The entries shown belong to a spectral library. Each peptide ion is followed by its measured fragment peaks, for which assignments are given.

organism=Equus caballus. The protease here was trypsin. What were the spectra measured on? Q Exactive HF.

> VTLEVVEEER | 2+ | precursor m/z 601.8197
<pre>
• 130.050 = 4%
• 130.087 = 3%
• 136.076 = 13%
• 138.091 = 4%
• 142.024 = 3%
• 158.093 = 4% (y1-NH3+)
• 170.060 = 100%
• 171.077 = 11%
• 173.129 = 6% (a2+)
• 175.119 = 26% (y1+)
• 183.113 = 17% (b2-H2O+)
• 185.166 = 3%
• 187.145 = 15%
• 201.123 = 10% (b2+)
• 205.718 = 3%
• 212.103 = 3%
• 215.140 = 14%
• 229.119 = 3%
• 235.108 = 3%
• 243.134 = 11%
• 245.569 = 3%
• 252.098 = 3%
• 285.119 = 4%
• 296.197 = 5% (b3-H2O+)
• 303.560 = 25%
• 304.162 = 6% (y2+)
• 338.740 = 3%
• 345.196 = 3%
• 351.945 = 3%
• 361.890 = 3%
• 414.236 = 5%
• 433.204 = 4% (y3+)
• 436.357 = 3%
• 437.251 = 4%
• 441.199 = 3%
• 443.249 = 5% (b4+)
• 446.152 = 3%
• 562.247 = 5% (y4+)
• 566.293 = 5%
• 618.282 = 4%
• 661.315 = 14% (y5+)
• 665.355 = 4%
• 760.384 = 18% (y6+)
• 773.463 = 3%
• 871.412 = 5% (y7-H2O+)
• 889.422 = 23% (y7+)
• 923.445 = 3%
• 1002.508 = 13% (y8+)
• 1034.476 = 19%
• 1103.557 = 5% (y9+)
• 1163.038 = 4%
</pre>
Assignment confidence: high